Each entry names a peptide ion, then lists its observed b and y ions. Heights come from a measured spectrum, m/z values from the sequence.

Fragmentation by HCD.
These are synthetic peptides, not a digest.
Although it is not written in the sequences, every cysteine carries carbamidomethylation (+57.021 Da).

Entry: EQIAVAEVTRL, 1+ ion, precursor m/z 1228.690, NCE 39
258.108   10000 b(2)
288.203   1200 y(2)
371.193   7598 b(3)
389.251   900 y(3)
442.230   5098 b(4)
488.319   2200 y(4)
541.298   1500 b(5)
612.335   1801 b(6)
688.399   800 y(6)
741.378   900 b(7)
858.504   800 y(8)
1097.595   2100 b(10)
1099.647   1000 y(10)

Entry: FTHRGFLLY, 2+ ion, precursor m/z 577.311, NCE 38
182.081   6299 y(1)
249.123   800 b(2)
271.645   100 b(4)²⁺
295.165   2500 y(2)
300.156   1500 b(5)²⁺
373.690   5400 b(6)²⁺
386.182   400 b(3)
430.232   2300 b(7)²⁺
486.774   200 b(8)²⁺
542.283   1500 b(4)
599.305   2800 b(5)
612.339   500 y(5)
746.373   10000 b(6)
768.440   1100 y(6)
859.457   8999 b(7)
905.499   2500 y(7)
972.541   1300 b(8)
1006.547   900 y(8)

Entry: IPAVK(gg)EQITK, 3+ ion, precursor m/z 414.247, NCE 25
147.113   600 y(1)
211.144   300 b(2)
248.160   1000 y(2)
282.181   100 b(3)
361.245   600 y(3)
381.250   100 b(4)
430.745   400 y(6)²⁺
440.748   200 b(7)²⁺
480.280   500 y(7)²⁺
489.303   500 y(4)
515.798   900 y(8)²⁺
564.325   10000 y(9)²⁺
618.346   800 y(5)
860.484   700 y(6)
880.489   400 b(7)
959.552   400 y(7)
1030.589   200 y(8)

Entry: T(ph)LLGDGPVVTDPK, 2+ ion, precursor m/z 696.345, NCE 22
147.113   400 y(1)
244.166   4299 y(2)
295.105   1899 b(2)
359.193   900 y(3)
408.189   4199 b(3)
460.240   2100 y(4)
549.295   2700 y(11)²⁺
559.309   1100 y(5)
755.430   2200 y(7)
812.451   4700 y(8)
833.380   500 b(8)
927.478   2300 y(9)
984.500   10000 y(10)
1097.584   3601 y(11)
1148.523   600 b(11)
1210.668   800 y(12)